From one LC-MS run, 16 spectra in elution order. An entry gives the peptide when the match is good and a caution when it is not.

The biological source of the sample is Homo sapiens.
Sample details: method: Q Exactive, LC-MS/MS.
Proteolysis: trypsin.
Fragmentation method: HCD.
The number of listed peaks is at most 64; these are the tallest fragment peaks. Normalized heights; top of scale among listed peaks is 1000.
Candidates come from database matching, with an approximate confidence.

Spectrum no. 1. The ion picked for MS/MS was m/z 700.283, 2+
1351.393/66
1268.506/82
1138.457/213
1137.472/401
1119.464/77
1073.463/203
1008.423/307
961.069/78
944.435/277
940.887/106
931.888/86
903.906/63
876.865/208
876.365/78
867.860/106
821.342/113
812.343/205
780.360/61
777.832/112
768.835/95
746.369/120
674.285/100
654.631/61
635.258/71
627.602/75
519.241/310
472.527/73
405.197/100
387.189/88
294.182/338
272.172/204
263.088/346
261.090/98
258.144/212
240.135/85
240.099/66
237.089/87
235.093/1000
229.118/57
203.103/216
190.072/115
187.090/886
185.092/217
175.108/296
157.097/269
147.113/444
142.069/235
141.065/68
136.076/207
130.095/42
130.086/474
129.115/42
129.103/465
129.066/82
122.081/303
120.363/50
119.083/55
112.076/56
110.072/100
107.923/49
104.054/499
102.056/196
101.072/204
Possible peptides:
- MMEDM[Oxidation]NLNEEK (99%)
Peak assignments:
ion	m/z
immonium E	102.056
immonium M	104.054
y1-H2O	129.103
y1-NH3	130.086
y1	147.113
a2	235.093
y2-H2O	258.144
b2	263.088
y3-H2O	387.189
y3	405.197
y4	519.241
y6	746.369
y7-NH3	876.365
y8-CH4SO	944.435
y8	1008.423
y9-H2O	1119.464
y9	1137.472
y10	1268.506

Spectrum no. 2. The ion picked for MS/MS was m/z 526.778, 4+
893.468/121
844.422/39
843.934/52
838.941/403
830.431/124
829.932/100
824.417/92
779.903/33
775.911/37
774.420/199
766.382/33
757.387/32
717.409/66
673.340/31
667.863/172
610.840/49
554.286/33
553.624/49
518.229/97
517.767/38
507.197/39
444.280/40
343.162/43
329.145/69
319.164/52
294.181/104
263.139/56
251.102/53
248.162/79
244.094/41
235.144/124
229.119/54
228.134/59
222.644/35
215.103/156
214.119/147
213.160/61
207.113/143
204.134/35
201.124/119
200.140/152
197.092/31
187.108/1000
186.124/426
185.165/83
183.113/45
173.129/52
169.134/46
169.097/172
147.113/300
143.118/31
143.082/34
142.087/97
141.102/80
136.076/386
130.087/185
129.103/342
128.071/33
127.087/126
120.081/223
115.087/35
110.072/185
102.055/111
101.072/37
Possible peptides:
- DVNVENVNQQRGEKSIFK (99%)
Peak assignments:
ion	m/z
immonium Q	101.072
immonium E	102.055
immonium F	120.081
y1-H2O	129.103
y1-NH3	130.087
y1	147.113
int. SI-CO	173.129
int. SI-H2O	183.113
int. VN-CO	186.124
a2	187.108
b2-H2O	197.092
int. SI	201.124
y3 2+	204.134
int. VN	214.119
b2	215.103
int. VE	229.119
int. EN	244.094
y2	294.181
b3	329.145
int. NVE	343.162
y10 2+	610.840
y11 2+	667.863
y13 2+	774.420
y14-H2O 2+	829.932
y14-NH3 2+	830.431
y14 2+	838.941

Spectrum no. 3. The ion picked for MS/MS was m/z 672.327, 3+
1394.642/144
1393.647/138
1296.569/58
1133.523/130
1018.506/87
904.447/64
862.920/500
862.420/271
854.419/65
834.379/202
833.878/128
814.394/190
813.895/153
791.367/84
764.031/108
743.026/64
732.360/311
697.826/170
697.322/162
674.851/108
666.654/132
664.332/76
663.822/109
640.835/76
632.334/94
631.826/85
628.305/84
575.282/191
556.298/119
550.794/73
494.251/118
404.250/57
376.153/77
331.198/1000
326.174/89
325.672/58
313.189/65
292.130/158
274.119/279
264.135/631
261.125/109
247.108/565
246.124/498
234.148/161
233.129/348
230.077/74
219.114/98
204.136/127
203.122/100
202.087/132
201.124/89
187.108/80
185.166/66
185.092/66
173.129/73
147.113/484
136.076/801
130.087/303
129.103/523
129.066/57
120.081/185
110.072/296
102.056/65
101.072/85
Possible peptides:
- QYPYN[Deamidated]NLYLERGGDPSK (80%)
- QYPYNN[Deamidated]LYLERGGDPSK (10%)
The fragments leave the site open.
Peak assignments for the leading candidate:
ion	m/z
a1	101.072
immonium E	102.056
y1-H2O	129.103
y1-NH3	130.087
immonium Y	136.076
y1	147.113
int. PS	185.092
int. N[Deamidated]N	230.077
int. YP-CO	233.129
y2	234.148
int. YP	261.125
a2	264.135
b2-H2O	274.119
b2	292.130
y3-H2O	313.189
y3	331.198
int. PYN[Deamidated]	376.153
y15 3+	575.282
prec-NH3 3+	666.654
y12 2+	674.851
y13 2+	732.360
y14 2+	813.895
y14 2+ M+1	814.394
b14-H2O 2+	833.878
b14-NH3 2+	834.379
y15 2+	862.420
y15 2+ M+1	862.920

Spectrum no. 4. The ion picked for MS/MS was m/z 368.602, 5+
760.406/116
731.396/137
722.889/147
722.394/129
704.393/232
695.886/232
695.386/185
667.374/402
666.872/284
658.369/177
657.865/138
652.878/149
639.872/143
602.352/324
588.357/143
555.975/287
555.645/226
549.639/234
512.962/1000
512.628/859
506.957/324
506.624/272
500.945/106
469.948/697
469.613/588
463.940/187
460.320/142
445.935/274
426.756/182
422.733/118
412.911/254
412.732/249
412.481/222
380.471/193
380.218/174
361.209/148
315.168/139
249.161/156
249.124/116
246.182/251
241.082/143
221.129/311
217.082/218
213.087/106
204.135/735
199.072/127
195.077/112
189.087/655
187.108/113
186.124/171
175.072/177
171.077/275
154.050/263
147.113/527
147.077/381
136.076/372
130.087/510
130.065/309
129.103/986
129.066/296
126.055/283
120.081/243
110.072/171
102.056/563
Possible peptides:
- SSEEAVREVHRLIEGK (99%)
Peak assignments:
ion	m/z
immonium E	102.056
immonium H	110.072
y1-H2O	129.103
y1-NH3	130.087
a2	147.077
y1	147.113
b2	175.072
y2-H2O	186.124
y2-NH3	187.108
y2	204.135
y3-H2O	315.168
y10 3+	412.911
y7 2+	426.756
y11 3+	445.935
y12 3+	469.613
y12 3+ M+1	469.948
y13 3+	512.628
y13 3+ M+1	512.962
y14 3+	555.645
y14 3+ M+1	555.975

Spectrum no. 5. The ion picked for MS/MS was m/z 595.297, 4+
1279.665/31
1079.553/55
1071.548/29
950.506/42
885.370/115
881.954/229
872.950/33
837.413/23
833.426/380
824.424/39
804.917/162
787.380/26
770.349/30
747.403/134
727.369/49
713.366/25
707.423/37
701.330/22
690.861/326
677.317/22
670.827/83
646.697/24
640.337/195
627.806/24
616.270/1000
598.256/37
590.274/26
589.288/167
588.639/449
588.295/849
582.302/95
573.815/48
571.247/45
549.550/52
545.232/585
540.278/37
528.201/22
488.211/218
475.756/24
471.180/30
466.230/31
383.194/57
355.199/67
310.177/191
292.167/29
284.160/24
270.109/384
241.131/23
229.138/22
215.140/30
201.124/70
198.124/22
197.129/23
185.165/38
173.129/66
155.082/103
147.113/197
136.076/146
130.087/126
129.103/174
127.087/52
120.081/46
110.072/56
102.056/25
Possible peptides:
- RESDGAPGDLTSLENERQIYK (99%)
Peak assignments:
ion	m/z
immonium E	102.056
int. PG-CO	127.087
y1-H2O	129.103
y1-NH3	130.087
immonium Y	136.076
y1	147.113
int. PG	155.082
int. SL-CO	173.129
int. LT-H2O	197.129
int. SL	201.124
int. LT	215.140
int. PGD	270.109
y2-H2O	292.167
y2	310.177
int. PGDL	383.194
b4-NH3	471.180
y7 2+	475.756
b4	488.211
b5-NH3	528.201
y8 2+	540.278
b5	545.232
b6-H2O	598.256
b6	616.270
y10 2+	640.337
y11 2+	690.861
y5	707.423
y12 2+	747.403
b8	770.349
y13 2+	804.917
y14-H2O 2+	824.424
y14 2+	833.426
y15-H2O 2+	872.950
y15 2+	881.954
b9	885.370
y7	950.506
y8	1079.553
y10	1279.665

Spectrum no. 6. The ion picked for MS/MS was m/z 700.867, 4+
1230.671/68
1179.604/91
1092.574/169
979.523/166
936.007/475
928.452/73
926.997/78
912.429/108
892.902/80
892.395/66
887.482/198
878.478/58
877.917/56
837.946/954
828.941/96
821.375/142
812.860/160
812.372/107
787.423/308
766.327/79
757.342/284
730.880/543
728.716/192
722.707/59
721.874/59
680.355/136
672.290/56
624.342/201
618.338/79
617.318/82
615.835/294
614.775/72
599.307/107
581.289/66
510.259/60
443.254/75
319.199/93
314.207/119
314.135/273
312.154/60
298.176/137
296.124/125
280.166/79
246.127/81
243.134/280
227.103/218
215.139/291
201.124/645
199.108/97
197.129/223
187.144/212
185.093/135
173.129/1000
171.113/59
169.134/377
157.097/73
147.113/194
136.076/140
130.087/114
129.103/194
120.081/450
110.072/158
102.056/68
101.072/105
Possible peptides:
- TVIESSPESPVTITEPYRTLSGHTAK (99%)
Peak assignments:
ion	m/z
immonium E	102.056
immonium H	110.072
y1-H2O	129.103
y1-NH3	130.087
immonium Y	136.076
y1	147.113
int. SP-CO	157.097
int. PV-CO	169.134
a2	173.129
int. SP	185.093
int. TI-CO	187.144
int. PV	197.129
int. PE-CO	199.108
b2	201.124
int. TI	215.139
int. PE	227.103
int. IE	243.134
int. PVT-H2O	280.166
int. SPE-H2O	296.124
int. PVT	298.176
int. SPE	314.135
b3	314.207
y3	319.199
b4	443.254
int. PESPV	510.259
b6-H2O	599.307
y11 2+	615.835
b6	617.318
y17 3+	624.342
y12 2+	680.355
y13-H2O 2+	721.874
y20 3+	728.716
y13 2+	730.880
y14 2+	787.423
y15-H2O 2+	828.941
y15 2+	837.946
y16-H2O 2+	878.478
y16 2+	887.482
b9-H2O	912.429
y17-H2O 2+	926.997
y17 2+	936.007
y18 2+	979.523
y20 2+	1092.574
y22 2+	1179.604
y11	1230.671

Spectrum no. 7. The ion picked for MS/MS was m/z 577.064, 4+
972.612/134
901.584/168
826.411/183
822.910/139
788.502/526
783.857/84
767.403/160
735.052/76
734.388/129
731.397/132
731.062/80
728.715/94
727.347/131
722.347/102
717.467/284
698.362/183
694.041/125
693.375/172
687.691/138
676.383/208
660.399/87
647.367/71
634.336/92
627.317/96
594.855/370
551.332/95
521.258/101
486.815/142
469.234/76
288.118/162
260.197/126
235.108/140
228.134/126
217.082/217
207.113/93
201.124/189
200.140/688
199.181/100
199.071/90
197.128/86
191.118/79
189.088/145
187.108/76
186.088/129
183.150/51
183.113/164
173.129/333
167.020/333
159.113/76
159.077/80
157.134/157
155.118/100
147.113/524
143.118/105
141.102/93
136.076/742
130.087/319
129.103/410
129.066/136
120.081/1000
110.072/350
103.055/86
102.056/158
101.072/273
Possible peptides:
- NLNREAQQYSEALASTRILK (99%)
Peak assignments:
ion	m/z
immonium Q	101.072
immonium E	102.056
y1-H2O	129.103
y1-NH3	130.087
immonium Y	136.076
y1	147.113
int. AS	159.077
int. ST	189.088
int. SE-H2O	199.071
a2	200.140
int. SE	217.082
b2	228.134
y2	260.197
int. SEA	288.118
b8-NH3 2+	469.234
y9 2+	486.815
y10 2+	551.332
y11 2+	594.855
b5	627.317
y12 2+	676.383
y18 3+	693.375
b6	698.362
y6	717.467
y19 3+	731.062
y13-H2O 2+	731.397
y7	788.502
b7	826.411
y8	901.584
y9	972.612

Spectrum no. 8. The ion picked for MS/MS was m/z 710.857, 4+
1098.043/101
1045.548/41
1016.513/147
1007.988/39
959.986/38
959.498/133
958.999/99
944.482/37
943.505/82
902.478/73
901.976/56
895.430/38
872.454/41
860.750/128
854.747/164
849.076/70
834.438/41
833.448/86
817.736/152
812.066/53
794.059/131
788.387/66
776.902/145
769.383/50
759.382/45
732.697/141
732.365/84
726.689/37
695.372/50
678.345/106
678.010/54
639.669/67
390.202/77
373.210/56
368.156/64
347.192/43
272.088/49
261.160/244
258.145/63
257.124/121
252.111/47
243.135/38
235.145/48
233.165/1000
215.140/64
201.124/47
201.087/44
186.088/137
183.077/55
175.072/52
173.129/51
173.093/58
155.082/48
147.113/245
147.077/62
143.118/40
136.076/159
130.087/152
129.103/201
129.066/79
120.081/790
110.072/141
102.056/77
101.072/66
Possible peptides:
- FIEAGQYN[Deamidated]NHLYGTSVQSVREVAEK (70%)
- FIEAGQYNN[Deamidated]HLYGTSVQSVREVAEK (25%)
The fragments leave the site open.
Peak assignments for the leading candidate:
ion	m/z
immonium Q	101.072
immonium E	102.056
immonium H	110.072
immonium F	120.081
int. AG	129.066
y1-H2O	129.103
y1-NH3	130.087
immonium Y	136.076
y1	147.113
int. EA-CO	173.093
int. EA-H2O	183.077
int. GQ	186.088
int. EA	201.087
int. IE-CO	215.140
a2	233.165
int. IE	243.135
int. NH	252.111
int. AGQ	257.124
y2-H2O	258.145
b2	261.160
y3	347.192
b3	390.202
y17 3+	639.669
y18 3+	678.010
y18 3+ M+1	678.345
y13 2+	695.372
y19 3+	732.365
y19 3+ M+1	732.697
y14 2+	776.902
y21 3+	794.059
y22 3+	817.736
y15 2+	833.448
y23 3+	860.750
y16 2+	901.976
y16 2+ M+1	902.478
y17 2+	958.999
y17 2+ M+1	959.498
y18-NH3 2+	1007.988
y18 2+	1016.513
y19 2+	1098.043

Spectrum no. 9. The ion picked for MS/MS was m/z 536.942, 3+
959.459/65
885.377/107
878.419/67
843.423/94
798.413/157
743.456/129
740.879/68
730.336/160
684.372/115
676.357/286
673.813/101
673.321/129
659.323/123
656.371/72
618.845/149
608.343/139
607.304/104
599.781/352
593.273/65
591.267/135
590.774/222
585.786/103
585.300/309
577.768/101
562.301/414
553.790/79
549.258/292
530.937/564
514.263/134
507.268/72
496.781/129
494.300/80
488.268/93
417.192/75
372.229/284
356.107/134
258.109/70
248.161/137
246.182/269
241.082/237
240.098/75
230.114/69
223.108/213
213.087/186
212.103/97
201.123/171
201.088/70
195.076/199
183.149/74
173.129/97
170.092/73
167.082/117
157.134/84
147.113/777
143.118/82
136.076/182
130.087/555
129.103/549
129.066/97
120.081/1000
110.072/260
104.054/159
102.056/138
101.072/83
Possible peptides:
- QEDLMREVNTFVK (99%)
Peak assignments:
ion	m/z
a1	101.072
immonium E	102.056
immonium M	104.054
immonium F	120.081
y1-H2O	129.103
y1-NH3	130.087
y1	147.113
a2	230.114
b2-H2O	240.098
b2-NH3	241.082
y2	246.182
b2	258.109
b3-NH3	356.107
int. MRE	417.192
y8-NH3 2+	488.268
y4	494.300
y8 2+	496.781
prec-H2O 3+	530.937
b9-H2O 2+	549.258
y9-NH3 2+	553.790
y9 2+	562.301
b10-H2O 2+	599.781
y5	608.343
y10 2+	618.845
b11-H2O 2+	673.321
b11-NH3 2+	673.813
y11 2+	676.357
y12 2+	740.879
b7-NH3	885.377

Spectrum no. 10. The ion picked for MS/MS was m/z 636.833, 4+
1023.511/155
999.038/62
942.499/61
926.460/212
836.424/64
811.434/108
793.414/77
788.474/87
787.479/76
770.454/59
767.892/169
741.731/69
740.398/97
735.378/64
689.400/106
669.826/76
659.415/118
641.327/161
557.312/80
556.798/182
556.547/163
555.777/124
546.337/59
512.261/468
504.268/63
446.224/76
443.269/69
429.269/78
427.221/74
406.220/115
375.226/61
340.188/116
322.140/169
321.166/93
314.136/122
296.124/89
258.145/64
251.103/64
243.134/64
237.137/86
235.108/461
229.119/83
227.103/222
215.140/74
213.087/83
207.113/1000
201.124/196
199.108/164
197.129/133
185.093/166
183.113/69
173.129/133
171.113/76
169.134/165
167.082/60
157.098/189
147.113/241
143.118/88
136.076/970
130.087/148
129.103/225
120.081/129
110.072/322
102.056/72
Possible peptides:
- AYSPELIVHPVLDSPN[Deamidated]AVHEVEK (99%)
Peak assignments:
ion	m/z
immonium E	102.056
immonium H	110.072
y1-H2O	129.103
y1-NH3	130.087
immonium Y	136.076
int. AV-CO	143.118
y1	147.113
int. SP-CO	157.098
int. SP-H2O	167.082
int. PV-CO	169.134
int. AV	171.113
int. SP	185.093
int. PV	197.129
int. PE-CO	199.108
int. LD-CO	201.124
a2	207.113
int. PN[Deamidated]	213.087
int. EL-CO	215.140
int. PE	227.103
int. LD	229.119
b2	235.108
int. VH	237.137
int. EL	243.134
int. YS	251.103
y2-H2O	258.145
int. SPE-H2O	296.124
int. SPE	314.136
y5 2+	321.166
b3	322.140
int. PEL	340.188
y3	375.226
y7 2+	406.220
int. SPEL	427.221
y4	504.268
y9 2+	512.261
y10 2+	555.777
y20 4+	556.547
y20 4+ M+1	556.798
y5	641.327
y12 2+	669.826
int. PELIVH	689.400
y6	740.398
y20 3+	741.731
y14 2+	767.892
y7-H2O	793.414
y7	811.434
y15 2+	836.424
y8	926.460
y17 2+	942.499
y18 2+	999.038
y9	1023.511

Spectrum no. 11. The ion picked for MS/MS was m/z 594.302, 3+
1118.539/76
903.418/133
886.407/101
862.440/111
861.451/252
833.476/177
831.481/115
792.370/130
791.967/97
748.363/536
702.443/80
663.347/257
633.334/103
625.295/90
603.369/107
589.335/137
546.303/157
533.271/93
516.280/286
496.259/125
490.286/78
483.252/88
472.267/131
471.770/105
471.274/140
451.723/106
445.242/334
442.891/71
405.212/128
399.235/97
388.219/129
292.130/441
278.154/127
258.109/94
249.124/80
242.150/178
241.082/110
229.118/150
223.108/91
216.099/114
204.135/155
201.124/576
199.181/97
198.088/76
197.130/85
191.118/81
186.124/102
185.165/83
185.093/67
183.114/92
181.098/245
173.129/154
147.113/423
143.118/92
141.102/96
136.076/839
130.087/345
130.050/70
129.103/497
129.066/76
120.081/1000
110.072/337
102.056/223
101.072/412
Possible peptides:
- RELFSN[Deamidated]LQEFAGPSGK (99%)
Peak assignments:
ion	m/z
immonium Q	101.072
immonium E	102.056
immonium F	120.081
y1-H2O	129.103
y1-NH3	130.087
y1	147.113
y2-H2O	186.124
b3-H2O 2+	191.118
y2	204.135
y4	388.219
b3	399.235
y5	445.242
y9-H2O 2+	451.723
y6	516.280
b4	546.303
b5	633.334
y7	663.347
b6	748.363
b7	861.451
y9-NH3	903.418
b9	1118.539

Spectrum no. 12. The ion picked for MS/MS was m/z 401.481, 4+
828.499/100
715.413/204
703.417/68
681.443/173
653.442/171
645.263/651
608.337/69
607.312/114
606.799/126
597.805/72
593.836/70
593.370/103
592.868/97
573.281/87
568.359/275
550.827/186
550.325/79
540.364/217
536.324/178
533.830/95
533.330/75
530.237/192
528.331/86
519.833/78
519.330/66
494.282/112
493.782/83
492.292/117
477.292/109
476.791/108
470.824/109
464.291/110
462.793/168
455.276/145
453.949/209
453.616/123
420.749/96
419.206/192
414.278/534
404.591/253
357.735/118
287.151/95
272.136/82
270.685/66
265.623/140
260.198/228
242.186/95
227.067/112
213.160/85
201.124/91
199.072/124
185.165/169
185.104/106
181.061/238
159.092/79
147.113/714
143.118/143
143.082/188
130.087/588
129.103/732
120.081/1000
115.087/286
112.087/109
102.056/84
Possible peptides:
- EDFRDLIRQGILK (99%)
Peak assignments:
ion	m/z
a1	102.056
immonium R-NH3	112.087
immonium F	120.081
y1-H2O	129.103
y1-NH3	130.087
y1	147.113
b2-H2O	227.067
y2-H2O	242.186
y2	260.198
b4-H2O 2+	265.623
int. RD	272.136
y6 2+	357.735
y10 3+	404.591
y7 2+	414.278
int. DFR	419.206
y11 3+	453.616
int. IRQG	455.276
y8 2+	470.824
y9-H2O 2+	519.330
y9-H2O 2+ M+1	519.833
y9 2+	528.331
b4-H2O	530.237
b10-NH3 2+	607.312
b5-H2O	645.263

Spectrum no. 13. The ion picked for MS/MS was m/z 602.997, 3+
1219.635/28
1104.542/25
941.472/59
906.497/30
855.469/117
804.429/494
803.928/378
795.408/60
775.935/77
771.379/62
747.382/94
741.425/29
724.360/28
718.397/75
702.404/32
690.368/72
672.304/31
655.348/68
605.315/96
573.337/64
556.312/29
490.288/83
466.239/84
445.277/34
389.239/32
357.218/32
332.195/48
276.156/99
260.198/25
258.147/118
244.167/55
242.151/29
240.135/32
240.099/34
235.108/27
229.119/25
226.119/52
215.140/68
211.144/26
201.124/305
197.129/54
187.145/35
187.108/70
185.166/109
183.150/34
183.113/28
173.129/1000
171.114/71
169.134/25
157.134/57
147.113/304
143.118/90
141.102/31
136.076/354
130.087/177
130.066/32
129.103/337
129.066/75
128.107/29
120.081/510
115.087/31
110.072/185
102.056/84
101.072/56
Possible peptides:
- SLIDRGVNFSLDTIEK (99%)
Peak assignments:
ion	m/z
immonium E	102.056
immonium F	120.081
y1-H2O	129.103
y2-NH3 2+	130.066
y1-NH3	130.087
y1	147.113
a2	173.129
b2-H2O	183.113
int. TI-CO	187.145
int. TI-H2O	197.129
b2	201.124
int. TI	215.140
int. ID	229.119
int. FS	235.108
y2-H2O	258.147
y2	276.156
y3	389.239
y4	490.288
y5	605.315
y6	718.397
b7	741.425
y13 2+	747.382
y14-NH3 2+	795.408
y14 2+	803.928
y14 2+ M+1	804.429
b8	855.469

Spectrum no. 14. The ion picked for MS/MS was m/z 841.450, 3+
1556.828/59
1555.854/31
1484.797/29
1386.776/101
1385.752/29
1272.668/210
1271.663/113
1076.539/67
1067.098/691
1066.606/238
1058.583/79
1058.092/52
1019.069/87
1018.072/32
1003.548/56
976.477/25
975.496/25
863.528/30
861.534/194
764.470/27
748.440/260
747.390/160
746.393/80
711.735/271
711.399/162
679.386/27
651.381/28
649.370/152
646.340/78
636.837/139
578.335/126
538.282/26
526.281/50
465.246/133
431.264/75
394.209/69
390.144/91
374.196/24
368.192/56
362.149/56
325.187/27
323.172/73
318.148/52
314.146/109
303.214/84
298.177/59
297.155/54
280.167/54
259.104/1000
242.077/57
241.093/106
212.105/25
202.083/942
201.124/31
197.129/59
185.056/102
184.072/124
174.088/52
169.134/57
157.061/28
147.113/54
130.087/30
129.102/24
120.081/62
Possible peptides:
- NSGMPPGAAAIAVLPVTLDTPMN[Deamidated]RK (90%)
Peak assignments:
ion	m/z
y1-H2O	129.102
y1-NH3	130.087
y1	147.113
int. PV-CO	169.134
a2	174.088
b2-H2O	184.072
b2-NH3	185.056
int. PV	197.129
int. VT	201.124
b2	202.083
b3-H2O	241.093
b3-NH3	242.077
b3	259.104
int. PVT-H2O	280.167
int. PGAA	297.155
int. PVT	298.177
y2	303.214
int. PPGA	323.172
a4	362.149
int. PGAAA	368.192
y6 2+	374.196
b4	390.144
int. PPGAA	394.209
int. PPGAAA	465.246
y11 2+	636.837
y5	646.340
y6	747.390
y8	975.496
y21-H2O 2+	1058.092
y21-NH3 2+	1058.583
y21 2+	1067.098
y9	1076.539
y11	1272.668
y12	1385.752
y14	1555.854

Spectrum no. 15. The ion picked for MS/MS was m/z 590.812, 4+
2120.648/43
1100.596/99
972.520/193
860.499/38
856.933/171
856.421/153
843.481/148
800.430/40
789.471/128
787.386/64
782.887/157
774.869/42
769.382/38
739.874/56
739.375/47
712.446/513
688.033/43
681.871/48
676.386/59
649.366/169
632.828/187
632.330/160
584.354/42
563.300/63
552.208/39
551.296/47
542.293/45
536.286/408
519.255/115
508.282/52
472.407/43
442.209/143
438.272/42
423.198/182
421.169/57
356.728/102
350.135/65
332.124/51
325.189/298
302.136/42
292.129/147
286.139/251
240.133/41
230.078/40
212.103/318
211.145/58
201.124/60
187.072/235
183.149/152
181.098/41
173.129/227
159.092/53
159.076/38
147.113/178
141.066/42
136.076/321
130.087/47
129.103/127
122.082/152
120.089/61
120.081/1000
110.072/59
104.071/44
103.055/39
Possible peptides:
- PNPNLLFSDVYQEMPAQLRK (99%)
Peak assignments:
ion	m/z
immonium F	120.081
y1-H2O	129.103
y1-NH3	130.087
immonium Y	136.076
y1	147.113
b2	212.103
b3-NH3	292.129
int. SDV	302.136
int. PNL	325.189
int. FSD-H2O	332.124
int. FSD	350.135
y6 2+	356.728
int. YQE	421.169
b4	423.198
int. PNLL	438.272
b5-NH3	519.255
b5	536.286
y9-NH3 2+	542.293
int. YQEM	552.208
y10 2+	632.330
y10 2+ M+1	632.828
b6	649.366
y11 2+	681.871
y6	712.446
y12 2+	739.375
y12 2+ M+1	739.874
y13 2+	782.887
y7	843.481
y14 2+	856.421
y8	972.520
y9	1100.596

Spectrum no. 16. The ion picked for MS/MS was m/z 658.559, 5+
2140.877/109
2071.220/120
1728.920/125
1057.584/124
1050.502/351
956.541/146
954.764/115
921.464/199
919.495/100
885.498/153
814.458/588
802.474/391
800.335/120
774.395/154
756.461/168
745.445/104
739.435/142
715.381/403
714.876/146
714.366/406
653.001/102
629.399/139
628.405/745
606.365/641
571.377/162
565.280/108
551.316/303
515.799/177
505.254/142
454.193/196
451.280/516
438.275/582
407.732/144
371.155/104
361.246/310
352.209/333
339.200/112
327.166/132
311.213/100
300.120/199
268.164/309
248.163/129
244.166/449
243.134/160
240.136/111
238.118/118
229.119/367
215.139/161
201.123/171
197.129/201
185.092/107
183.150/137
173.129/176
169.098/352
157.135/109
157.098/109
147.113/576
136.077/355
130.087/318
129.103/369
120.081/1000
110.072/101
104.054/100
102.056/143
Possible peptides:
- PAVVAPAPVVEAVSTPSAAFPSDATAEQGPILTK (90%)
Peak assignments:
ion	m/z
immonium E	102.056
immonium F	120.081
y1-H2O	129.103
y1-NH3	130.087
y1	147.113
int. PS-CO	157.098
b2	169.098
int. PS	185.092
int. PV	197.129
int. VE-CO	201.123
int. LT	215.139
int. VE	229.119
int. APA	240.136
y2	248.163
b3	268.164
int. PSD	300.120
int. PSAA	327.166
int. VAPA	339.200
y3	361.246
int. PSDA	371.155
b5	438.275
y5	571.377
b7	606.365
y6	628.405
y14 2+	714.366
y7-NH3	739.435
y7	756.461
b9	802.474
y8	885.498
y9	956.541
y10	1057.584